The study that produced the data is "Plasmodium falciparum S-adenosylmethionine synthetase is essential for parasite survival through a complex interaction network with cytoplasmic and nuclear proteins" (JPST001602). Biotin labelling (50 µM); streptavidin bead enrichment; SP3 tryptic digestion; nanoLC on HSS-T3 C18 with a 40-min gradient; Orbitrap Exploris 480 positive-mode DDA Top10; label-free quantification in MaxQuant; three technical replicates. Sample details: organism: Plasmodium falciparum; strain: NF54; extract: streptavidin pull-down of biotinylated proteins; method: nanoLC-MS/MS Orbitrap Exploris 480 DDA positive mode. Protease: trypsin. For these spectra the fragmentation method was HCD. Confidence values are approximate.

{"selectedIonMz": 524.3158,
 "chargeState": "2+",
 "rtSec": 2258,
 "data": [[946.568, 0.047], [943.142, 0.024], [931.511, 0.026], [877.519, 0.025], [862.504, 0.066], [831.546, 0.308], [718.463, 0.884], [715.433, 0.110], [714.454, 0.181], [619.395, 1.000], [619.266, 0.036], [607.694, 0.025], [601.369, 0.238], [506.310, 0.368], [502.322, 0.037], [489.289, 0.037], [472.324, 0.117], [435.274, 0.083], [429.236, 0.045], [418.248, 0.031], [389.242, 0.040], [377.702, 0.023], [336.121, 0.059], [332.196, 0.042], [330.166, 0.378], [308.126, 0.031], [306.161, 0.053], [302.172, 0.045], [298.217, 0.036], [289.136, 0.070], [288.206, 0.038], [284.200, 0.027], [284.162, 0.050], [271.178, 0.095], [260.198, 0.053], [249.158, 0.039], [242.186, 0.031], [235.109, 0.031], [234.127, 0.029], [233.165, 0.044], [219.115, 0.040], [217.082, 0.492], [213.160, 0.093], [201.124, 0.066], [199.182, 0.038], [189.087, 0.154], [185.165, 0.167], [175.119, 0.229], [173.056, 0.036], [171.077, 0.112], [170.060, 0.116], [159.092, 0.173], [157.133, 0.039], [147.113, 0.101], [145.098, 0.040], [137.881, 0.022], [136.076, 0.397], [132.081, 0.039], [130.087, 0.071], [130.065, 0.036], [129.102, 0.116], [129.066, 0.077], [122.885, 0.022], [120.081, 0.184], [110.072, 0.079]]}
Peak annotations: 175.119 is y1, 288.206 is y2, 435.274 is y3, 506.310 is y4, 619.395 is y5, 718.463 is y6, 831.546 is y7, 946.568 is y8, 217.082 is b2, 330.166 is b3, 429.236 is b4, 271.178 is y2-NH3, 418.248 is y3-NH3, 489.289 is y4-NH3, 189.087 is a2, 302.172 is a3, 185.165 is int IV-CO, 213.160 is int IV, 219.115 is int AF, 332.196 is int IAF, 120.081 is F immonium
Assignment: TDIVIAFIR (0.99)
Modified residues: none
Molecular formula: C49H82N12O13
Theoretical neutral mass: 1046.6124 Da
Matched intensity: 61%
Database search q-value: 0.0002
Precursor neutral mass: 1046.617 Da